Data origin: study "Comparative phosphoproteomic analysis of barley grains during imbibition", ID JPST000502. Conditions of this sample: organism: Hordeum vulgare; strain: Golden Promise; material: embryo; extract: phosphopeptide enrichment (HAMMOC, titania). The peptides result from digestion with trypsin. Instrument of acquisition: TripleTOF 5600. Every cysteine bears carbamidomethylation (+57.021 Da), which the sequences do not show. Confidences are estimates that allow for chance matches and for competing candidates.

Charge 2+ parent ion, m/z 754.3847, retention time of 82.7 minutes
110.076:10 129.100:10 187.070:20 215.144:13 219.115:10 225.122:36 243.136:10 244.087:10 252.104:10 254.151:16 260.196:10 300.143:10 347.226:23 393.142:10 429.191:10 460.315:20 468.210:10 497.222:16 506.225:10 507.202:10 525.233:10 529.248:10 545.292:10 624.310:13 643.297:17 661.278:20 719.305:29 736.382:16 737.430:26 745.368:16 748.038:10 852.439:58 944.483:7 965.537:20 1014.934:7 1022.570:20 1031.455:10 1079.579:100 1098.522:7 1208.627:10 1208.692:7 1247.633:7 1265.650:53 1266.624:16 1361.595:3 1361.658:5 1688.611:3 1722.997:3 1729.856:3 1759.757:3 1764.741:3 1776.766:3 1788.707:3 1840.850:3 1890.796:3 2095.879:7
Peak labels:
mz,ion
260.196,y2
347.226,y3
460.315,y4
737.430,y6
852.439,y7
965.537,y8
1022.570,y9
1079.579,y10
1208.627,y11
1265.650,y12
243.136,b2
429.191,b4
1361.658,b13
1247.633,y12-H2O
624.310,y12-H2O++
225.122,b2-H2O
468.210,b5-H2O
525.233,b6-H2O
1031.455,b10-NH3
215.144,a2
745.368,precursor-H2O++
187.070,int. GE
393.142,int. DNY
506.225,int. IDNY
Putative peptide: ELGEGGIDNYLSIK 99%
PTMs: none; Molecular formula: C66H106N16O24; Calculated monoisotopic mass: 1506.7566 Da; Precursor error: -1.2 ppm; Bond coverage: 11 of 13; Measured neutral mass: 1506.755 Da; Residues the ladder does not order: E1-L2, N9-Y10